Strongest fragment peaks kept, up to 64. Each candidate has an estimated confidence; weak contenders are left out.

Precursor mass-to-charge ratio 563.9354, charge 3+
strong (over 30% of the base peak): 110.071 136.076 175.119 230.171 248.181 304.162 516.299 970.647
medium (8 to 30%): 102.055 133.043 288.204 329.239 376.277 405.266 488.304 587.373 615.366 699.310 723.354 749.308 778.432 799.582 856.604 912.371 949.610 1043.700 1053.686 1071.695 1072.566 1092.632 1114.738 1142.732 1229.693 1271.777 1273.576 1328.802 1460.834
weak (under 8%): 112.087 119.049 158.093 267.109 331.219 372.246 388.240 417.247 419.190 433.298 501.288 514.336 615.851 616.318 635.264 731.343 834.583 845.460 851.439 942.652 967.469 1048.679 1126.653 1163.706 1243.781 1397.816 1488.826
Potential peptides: {"(tmt)-TGQVYYNTDDER": "confident"}
PTMs: a TMT 6/10/11-plex tag on the N-terminus
Chemical formula: C69[13C]4H109N18[15N]O27
Calculated mass: 1688.7845 Da
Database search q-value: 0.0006
Taxon: Homo sapiens
Measured neutral mass: 1688.784 Da
Order not fixed by the main ion series: T8-D9
Marked peaks: 102.055 = immonium E; 112.087 = immonium R-NH3; 136.076 = immonium Y; 158.093 = y1-NH3; 175.119 = y1; 230.171 = intact tag; 304.162 = y2; 331.219 = b1; 388.240 = b2; 419.190 = y3; 488.304 = a3; 516.299 = b3; 587.373 = a4; 615.366 = b4; 635.264 = y5; 749.308 = y6; 778.432 = b5; 912.371 = y7

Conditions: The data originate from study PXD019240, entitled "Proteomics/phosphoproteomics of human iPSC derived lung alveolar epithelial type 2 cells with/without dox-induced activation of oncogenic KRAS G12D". Sampled organism(s): Homo sapiens. Conditions of this sample: strain: iPSC line with NKX2-1 GFP and SFTPC tdTomato reporters; material: iPSC-derived alveolar epithelial type 2 cells; genotype: doxycycline-inducible KRAS G12D in AAVS1; extract: whole proteome; tmt mix: doxycycline vs vehicle. The proteins had been digested by trypsin. Analysis was carried out on Q Exactive HF-X. Charge deconvolution was applied to those fragments whose charge was readable.